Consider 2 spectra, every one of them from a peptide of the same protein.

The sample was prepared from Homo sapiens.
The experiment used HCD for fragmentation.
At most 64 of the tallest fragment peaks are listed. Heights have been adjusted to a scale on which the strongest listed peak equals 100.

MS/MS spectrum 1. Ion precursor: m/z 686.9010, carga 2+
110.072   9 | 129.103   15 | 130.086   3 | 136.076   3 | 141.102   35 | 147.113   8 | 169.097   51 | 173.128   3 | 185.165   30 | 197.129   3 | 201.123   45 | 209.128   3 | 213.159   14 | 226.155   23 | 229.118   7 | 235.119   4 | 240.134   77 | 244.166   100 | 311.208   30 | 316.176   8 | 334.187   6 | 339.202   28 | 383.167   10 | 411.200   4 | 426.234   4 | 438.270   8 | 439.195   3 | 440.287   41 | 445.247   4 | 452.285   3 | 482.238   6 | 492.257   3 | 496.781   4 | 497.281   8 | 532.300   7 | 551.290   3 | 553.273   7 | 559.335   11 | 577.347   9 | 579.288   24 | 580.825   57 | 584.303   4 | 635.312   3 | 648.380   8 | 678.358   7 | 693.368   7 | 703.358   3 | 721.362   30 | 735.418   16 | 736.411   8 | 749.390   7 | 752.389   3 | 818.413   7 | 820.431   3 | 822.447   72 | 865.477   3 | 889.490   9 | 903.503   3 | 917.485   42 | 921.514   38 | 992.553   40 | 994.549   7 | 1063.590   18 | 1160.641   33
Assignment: VLPAAVSSAHPVPK - 99%
Fragment annotation: y2 = 244.166, int. PAA = 240.134, y8 = 822.447, y12++ = 580.825, int. PA = 169.097, y4 = 440.287, y10 = 992.553, y9 = 921.514, int. PA-CO = 141.102, y12 = 1160.641, a2 = 185.165, int. PAAV = 339.202, y2-H2O = 226.155, y11 = 1063.590, y7 = 735.418, y1-H2O = 129.103, b2 = 213.159, int. SSAH = 383.167, y5 = 577.347, H immonium = 110.072, y6 = 648.380, y1 = 147.113, y11++ = 532.300, int. HPV = 334.187, int. PAAVS = 426.234, y10++ = 496.781, int. HP = 235.119, b5 = 452.285, int. PV = 197.129, y1-NH3 = 130.086, y9-H2O = 903.503

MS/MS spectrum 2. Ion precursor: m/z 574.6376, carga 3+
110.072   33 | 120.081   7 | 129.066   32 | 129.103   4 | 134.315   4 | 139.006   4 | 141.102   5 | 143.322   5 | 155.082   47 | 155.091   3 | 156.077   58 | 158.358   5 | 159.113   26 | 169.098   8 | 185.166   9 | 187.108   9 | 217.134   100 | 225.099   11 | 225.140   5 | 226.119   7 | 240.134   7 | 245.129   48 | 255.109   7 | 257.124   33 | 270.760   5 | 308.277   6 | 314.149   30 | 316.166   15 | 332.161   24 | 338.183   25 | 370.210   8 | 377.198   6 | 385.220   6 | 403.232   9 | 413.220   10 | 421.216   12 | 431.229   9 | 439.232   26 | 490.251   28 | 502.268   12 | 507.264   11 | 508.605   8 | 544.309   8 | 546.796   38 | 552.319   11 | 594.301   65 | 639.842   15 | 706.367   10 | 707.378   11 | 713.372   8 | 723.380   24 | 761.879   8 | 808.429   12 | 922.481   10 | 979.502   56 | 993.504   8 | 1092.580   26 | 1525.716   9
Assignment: AGAPFSVIGNTISHITH - 99%
Fragment annotation: y5 = 594.301, y1 = 156.077, y9 = 979.502, y4-H2O++ = 245.129, y10++ = 546.796, H immonium = 110.072, y2 = 257.124, b2 = 129.066, int. PFS-H2O = 314.149, y9++ = 490.251, y10 = 1092.580, int. SV-CO = 159.113, int. TISH = 439.232, int. ISH = 338.183, int. PFS = 332.161, y12++ = 639.842, int. APF = 316.166, y7 = 808.429, y4 = 507.264, int. SH = 225.099, y6 = 707.378, y8 = 922.481, int. SV = 187.108, int. PFSV = 431.229, y3 = 370.210, int. AP = 169.098, y13++ = 713.372, int. PFSVI = 544.309, F immonium = 120.081, int. GAP = 226.119, int. AP-CO = 141.102

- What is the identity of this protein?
  Methionine aminopeptidase 1D, mitochondrial (METAP1D, Q6UB28).

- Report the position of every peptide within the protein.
  VLPAAVSSAHPVPK (53-66), AGAPFSVIGNTISHITH (223-239).

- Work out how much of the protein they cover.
  Sequence coverage: 31/335 residues, 9%.